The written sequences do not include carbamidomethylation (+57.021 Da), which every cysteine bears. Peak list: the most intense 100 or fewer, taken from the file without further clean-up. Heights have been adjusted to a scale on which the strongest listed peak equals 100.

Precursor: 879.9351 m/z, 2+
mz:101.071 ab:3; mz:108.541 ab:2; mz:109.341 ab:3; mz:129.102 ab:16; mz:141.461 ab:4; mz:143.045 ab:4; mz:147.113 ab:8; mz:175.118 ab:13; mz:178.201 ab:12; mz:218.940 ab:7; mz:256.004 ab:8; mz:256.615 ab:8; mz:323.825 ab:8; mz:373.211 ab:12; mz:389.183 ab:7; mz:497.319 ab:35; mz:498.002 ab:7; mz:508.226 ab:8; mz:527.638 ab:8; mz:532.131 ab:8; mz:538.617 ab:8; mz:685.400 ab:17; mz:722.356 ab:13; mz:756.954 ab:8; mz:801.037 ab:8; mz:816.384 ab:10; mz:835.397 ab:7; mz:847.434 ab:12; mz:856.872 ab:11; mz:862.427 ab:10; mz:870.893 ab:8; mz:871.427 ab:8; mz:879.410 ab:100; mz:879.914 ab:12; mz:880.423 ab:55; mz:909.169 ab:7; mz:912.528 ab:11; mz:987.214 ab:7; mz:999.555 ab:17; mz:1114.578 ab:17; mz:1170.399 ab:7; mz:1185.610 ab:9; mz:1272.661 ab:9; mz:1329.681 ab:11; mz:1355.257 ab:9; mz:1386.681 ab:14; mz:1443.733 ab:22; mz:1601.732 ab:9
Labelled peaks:
175.118  y(1)
497.319  y(4)
685.400  y(6)
722.356  y(15)²⁺
871.427  p-NH3²⁺
912.528  y(8)
999.555  y(9)
1114.578  y(10)
1185.610  y(11)
1272.661  y(12)
1329.681  y(13)
1386.681  y(14)
1443.733  y(15)
Call: DSLGGGSADSNLSTPPKR
Match confidence: very high
Also possible: none found
Theoretical neutral mass: 1757.8544 Da
Explained intensity: 32%
Bond coverage: 11 of 17

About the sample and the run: The sample: run type: standard. The fragments were produced by HCD. These are synthetic peptides, not a digest.